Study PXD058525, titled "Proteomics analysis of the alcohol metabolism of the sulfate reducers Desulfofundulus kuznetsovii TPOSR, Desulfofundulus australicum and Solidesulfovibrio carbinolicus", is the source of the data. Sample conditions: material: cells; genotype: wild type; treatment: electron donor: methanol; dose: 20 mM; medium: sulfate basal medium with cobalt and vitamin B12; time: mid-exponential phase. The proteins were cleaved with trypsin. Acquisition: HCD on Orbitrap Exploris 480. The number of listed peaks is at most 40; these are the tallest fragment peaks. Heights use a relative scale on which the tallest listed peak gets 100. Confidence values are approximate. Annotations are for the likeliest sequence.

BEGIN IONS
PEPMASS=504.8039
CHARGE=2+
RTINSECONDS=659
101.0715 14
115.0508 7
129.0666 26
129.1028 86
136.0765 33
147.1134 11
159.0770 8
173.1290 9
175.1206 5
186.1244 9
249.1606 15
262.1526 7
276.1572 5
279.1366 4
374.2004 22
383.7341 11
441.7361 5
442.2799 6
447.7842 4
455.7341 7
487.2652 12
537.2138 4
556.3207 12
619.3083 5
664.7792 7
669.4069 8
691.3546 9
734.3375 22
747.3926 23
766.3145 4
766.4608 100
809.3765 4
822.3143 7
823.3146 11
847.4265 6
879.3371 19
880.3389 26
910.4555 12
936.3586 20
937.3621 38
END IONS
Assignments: 175.1206: y1 +R, 442.2799: y4 +GPI, 556.3207: y5 +N, 669.4069: y6 +L, 766.4608: y7 +P, 383.7341: y7^2+, 447.7842: y8^2+ +K, 115.0508: b2 +GG
What it could be:
#1 GGKPLNGPIR (prob. 0.99)
PTMs: none; Monoisotopic mass: 1007.5876 Da; Mass error: +5.6 ppm; Bond coverage: 6 of 9; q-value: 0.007; Source protein: UDP-N-acetylglucosamine 1-carboxyvinyltransferase (murA, A0A4P6HJN1); Position in protein: 8-17; Observed mass: 1007.593 Da; Order taken from the database: G7-I9